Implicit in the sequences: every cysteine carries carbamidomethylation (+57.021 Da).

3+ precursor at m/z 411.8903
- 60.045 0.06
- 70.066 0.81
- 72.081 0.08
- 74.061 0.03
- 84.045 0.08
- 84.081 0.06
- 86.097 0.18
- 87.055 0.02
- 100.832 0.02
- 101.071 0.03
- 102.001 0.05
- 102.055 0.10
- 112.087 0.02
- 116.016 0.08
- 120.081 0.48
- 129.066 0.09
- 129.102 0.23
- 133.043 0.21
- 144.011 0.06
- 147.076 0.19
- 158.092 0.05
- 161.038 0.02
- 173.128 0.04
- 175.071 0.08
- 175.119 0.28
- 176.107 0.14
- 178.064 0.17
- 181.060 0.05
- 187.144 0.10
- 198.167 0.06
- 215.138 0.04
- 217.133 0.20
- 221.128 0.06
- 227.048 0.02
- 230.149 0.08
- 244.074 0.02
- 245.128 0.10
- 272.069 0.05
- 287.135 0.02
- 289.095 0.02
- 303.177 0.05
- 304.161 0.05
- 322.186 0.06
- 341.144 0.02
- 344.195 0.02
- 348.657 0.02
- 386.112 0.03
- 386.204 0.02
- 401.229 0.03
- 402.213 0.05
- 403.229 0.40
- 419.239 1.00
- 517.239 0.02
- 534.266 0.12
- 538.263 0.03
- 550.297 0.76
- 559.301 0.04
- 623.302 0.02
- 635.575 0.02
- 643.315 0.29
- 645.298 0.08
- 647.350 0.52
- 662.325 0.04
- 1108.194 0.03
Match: FTITKPNEQR [probable, 90%]
Precursor mass error: -1.8 ppm | Share of listed intensity explained: 32% | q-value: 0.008 | Neutral mass: 1232.649 Da
Peak identities:
| m/z | ion |
|---|---|
| 175.119 | y1+ |
| 303.177 | y2+ |
| 643.315 | y5+ |
| 386.204 | y6++ |
| 158.092 | y1-NH3+ |
| 344.195 | b3-H2O+ |
| 221.128 | a2+ |
| 341.144 | internal PNE |
| 70.066 | immonium P |
| 74.061 | immonium T |
| 84.045 | immonium E-H2O |
| 84.081 | immonium K-NH3 |
| 86.097 | immonium L/I |
| 87.055 | immonium N |
| 101.071 | immonium Q |
| 102.055 | immonium E |
| 112.087 | immonium R-NH3 |
| 120.081 | immonium F |

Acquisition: Organism: Schistosoma mansoni. Recorded for this sample: material: esophageal fragment of adult worm; time: adult, 45 days after mouse infection. Digest: trypsin. Which instrument? Q Exactive HF.